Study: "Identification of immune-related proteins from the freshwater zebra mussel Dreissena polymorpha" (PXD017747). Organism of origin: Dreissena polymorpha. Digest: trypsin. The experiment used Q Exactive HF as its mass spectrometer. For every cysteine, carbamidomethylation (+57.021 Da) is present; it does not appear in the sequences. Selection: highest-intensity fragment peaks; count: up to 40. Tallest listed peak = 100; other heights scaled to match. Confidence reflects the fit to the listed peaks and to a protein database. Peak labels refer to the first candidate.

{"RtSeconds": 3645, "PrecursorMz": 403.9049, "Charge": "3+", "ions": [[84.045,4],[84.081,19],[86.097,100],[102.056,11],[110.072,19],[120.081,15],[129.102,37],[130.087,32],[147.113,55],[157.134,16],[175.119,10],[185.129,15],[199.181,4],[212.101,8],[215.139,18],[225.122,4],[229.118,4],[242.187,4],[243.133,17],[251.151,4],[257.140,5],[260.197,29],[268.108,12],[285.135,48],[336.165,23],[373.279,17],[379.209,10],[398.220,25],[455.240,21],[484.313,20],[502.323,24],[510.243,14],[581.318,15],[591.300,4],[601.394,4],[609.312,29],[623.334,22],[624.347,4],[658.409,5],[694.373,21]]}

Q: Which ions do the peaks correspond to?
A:
- immonium L/I, 86.10
- y1, 147.11
- b2, 285.14
- y1-H2O, 129.10
- y1-NH3, 130.09
- b6, 609.31
- y2, 260.20
- b3, 398.22
- y4, 502.32
- b4, 455.24
- y4-H2O, 484.31
- immonium K-NH3, 84.08
- immonium H, 110.07
- int EL-CO, 215.14
- int EL, 243.13
- y3, 373.28
- immonium F, 120.08
- a6, 581.32
- immonium E, 102.06
- int GPG, 212.10
- a2, 257.14
- y6, 658.41
- int HL, 251.15
- int VE, 229.12
- immonium E-H2O, 84.05
- int EL-H2O, 225.12
- y5, 601.39
- b6-H2O, 591.30
- y2-H2O, 242.19

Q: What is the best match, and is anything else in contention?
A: FHLGPGVELLK, confident, 99%

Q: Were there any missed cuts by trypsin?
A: No missed sites.

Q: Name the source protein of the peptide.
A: SLIT-ROBO Rho GTPase activating protein (DPMN_005057, A0A9D4MSH6), residues 265 to 275.